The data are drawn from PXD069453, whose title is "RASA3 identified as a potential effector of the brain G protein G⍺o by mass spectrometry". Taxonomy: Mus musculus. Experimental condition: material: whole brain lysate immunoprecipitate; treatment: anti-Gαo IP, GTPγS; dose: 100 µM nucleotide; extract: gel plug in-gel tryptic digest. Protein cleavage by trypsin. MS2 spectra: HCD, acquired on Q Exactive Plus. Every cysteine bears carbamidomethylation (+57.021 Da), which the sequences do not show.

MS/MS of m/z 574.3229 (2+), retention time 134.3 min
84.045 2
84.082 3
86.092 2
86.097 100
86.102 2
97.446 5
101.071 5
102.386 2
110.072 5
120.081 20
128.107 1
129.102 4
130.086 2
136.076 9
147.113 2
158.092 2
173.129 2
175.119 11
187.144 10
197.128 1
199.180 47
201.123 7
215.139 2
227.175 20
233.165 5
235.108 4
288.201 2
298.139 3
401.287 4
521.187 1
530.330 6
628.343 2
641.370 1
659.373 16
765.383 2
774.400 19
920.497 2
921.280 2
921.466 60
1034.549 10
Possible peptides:
#1 ILFDEELLR (confidence 99%)
Calculated monoisotopic mass: 1146.6285 Da
Precursor error: +2.4 ppm
Explained intensity: 79%
Bond coverage: 8 of 8
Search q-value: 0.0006
From protein: Gasdermin-E (Gsdme, Q9Z2D3)
Order taken from the database: none
Marked peaks:
84.045 2 immonium E-H2O
84.082 3 ?
86.092 2 ?
86.097 100 immonium L/I
86.102 2 ?
97.446 5 ?
101.071 5 ?
102.386 2 ?
110.072 5 ?
120.081 20 immonium F
128.107 1 ?
129.102 4 ?
130.086 2 ?
136.076 9 ?
147.113 2 ?
158.092 2 y1-NH3
173.129 2 ?
175.119 11 y1
187.144 10 ?
197.128 1 ?
199.180 47 a2
201.123 7 ?
215.139 2 ?
227.175 20 b2
233.165 5 ?
235.108 4 ?
288.201 2 y2
298.139 3 ?
401.287 4 y3
521.187 1 internal FDEE
530.330 6 y4
628.343 2 ?
641.370 1 ?
659.373 16 y5
765.383 2 ?
774.400 19 y6
920.497 2 ?
921.280 2 ?
921.466 60 y7
1034.549 10 y8